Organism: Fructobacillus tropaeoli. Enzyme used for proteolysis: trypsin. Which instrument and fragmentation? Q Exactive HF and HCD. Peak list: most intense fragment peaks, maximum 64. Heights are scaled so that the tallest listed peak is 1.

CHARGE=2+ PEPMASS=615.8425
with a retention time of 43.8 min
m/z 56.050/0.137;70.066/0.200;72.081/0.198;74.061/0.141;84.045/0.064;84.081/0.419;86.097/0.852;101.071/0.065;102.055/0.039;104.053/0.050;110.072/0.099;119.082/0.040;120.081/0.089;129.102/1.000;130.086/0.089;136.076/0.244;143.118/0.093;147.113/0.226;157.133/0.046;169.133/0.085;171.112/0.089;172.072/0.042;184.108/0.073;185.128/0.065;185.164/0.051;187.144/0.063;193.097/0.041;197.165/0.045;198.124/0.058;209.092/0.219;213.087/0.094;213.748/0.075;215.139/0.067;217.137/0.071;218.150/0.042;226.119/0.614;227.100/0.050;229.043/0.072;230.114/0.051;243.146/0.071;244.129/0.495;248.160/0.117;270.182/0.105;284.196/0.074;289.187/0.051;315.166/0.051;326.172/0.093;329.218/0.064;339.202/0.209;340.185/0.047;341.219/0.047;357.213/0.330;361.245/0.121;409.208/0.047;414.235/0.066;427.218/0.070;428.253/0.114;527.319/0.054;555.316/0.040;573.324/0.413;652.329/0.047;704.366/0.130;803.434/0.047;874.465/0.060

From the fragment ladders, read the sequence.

Converting the precursor at m/z 615.8425 (2+) to neutral mass gives 1229.670 Da.

The y ladder begins at 19.018 (water plus a proton) and is read from the C-terminus:
y1 147.113: +128.095 = K
y2 248.160: +101.047 = T
y3 361.245: +113.085 = L/I
y5 573.324: +212.079 = a gap that fits D + P (order open)
y6 704.366: +131.042 = M
y7 803.434: +99.068 = V
y8 874.465: +71.031 = A
Delta (MH+ - last y): 356.21 = a gap that this step does not resolve

We read the b series from the N-terminus, starting from a proton (1.007):
b2 244.129: +243.122 = a gap that fits D + K, or R + S (order open)
b3 357.213: +113.084 = L/I
b4 428.253: +71.040 = A
b5 527.319: +99.066 = V

So far the sequence reads [gap 243.122]LAVM[gap 212.079]LTK, with masses in place of the unread parts. L is written for L/I.

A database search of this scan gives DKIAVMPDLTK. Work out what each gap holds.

DK weighs 243.122, for the gap of 243.122.
PD weighs 212.080, for the gap of 212.079.
The whole peptide comes to 1229.669 Da, against 1229.670 measured.

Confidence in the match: firm
Fragment assignments: 70.066 is immonium P, 72.081 is immonium V, 74.061 is immonium T, 84.081 is immonium K-NH3, 86.097 is immonium L/I, 104.053 is immonium M, 129.102 is y1-H2O, 130.086 is y1-NH3, 143.118 is internal AV-CO, 147.113 is y1, 157.133 is internal IA-CO, 171.112 is internal AV, 185.128 is internal IA, 187.144 is internal LT-CO, 213.087 is internal PD, 215.139 is internal LT, 226.119 is b2-H2O, 227.100 is b2-NH3, 244.129 is b2, 248.160 is y2, 284.196 is internal IAV, 326.172 is internal PDL, 329.218 is a3, 339.202 is b3-H2O, 340.185 is b3-NH3, 357.213 is b3, 361.245 is y3, 427.218 is internal PDLT, 428.253 is b4, 527.319 is b5, 555.316 is y5-H2O, 573.324 is y5, 704.366 is y6, 803.434 is y7, 874.465 is y8